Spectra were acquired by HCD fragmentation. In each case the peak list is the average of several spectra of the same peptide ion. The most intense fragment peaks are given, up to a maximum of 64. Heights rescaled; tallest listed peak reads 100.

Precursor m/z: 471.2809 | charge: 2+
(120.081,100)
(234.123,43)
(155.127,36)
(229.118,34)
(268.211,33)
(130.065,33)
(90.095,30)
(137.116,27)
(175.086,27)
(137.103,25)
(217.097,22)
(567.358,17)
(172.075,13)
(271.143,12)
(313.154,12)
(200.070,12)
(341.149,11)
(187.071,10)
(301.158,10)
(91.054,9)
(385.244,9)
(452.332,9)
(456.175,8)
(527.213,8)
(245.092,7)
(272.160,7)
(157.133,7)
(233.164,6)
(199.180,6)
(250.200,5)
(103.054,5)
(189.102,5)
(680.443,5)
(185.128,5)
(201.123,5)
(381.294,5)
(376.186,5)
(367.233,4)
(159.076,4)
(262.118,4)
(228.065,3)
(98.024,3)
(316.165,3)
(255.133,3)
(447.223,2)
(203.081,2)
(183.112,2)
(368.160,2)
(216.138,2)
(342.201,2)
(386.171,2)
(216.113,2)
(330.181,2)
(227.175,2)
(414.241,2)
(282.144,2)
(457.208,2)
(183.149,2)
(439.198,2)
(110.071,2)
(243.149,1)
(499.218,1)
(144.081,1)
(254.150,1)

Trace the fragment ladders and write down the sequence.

Precursor m/z = 471.2809, charge = 2+, neutral mass = 940.547 Da.

y fragments, read from the C-terminus, starting with one water and one proton (19.018):
y1 155.127: +136.109 = K(+8.01)
y2 268.211: +113.084 = L/I
y3 381.294: +113.083 = L/I
y4 452.332: +71.038 = A
y5 567.358: +115.026 = D
y6 680.443: +113.085 = L/I
Mass difference, last y ion to MH+: 261.11 = a mass that would fit F + N

That gives [gap 261.11]LDALLK[+8.0142]; these steps do not settle the rest. Each L may be isoleucine.

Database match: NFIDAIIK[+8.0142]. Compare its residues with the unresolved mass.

261.11 = NF (calculated 261.111)
Whole peptide: calculated 940.547 Da, measured 940.547.

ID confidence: 0.99
Fragment annotation: {"y1": 155.127, "y2": 268.211, "y3": 381.294, "y4": 452.332, "y5": 567.358, "y6": 680.443, "b2": 262.118, "y1-18": 137.116, "y2-18": 250.200, "b2-17": 245.092, "a2": 234.123, "int(FID)": 376.186, "int(FIDA)": 447.223, "immonium F": 120.081}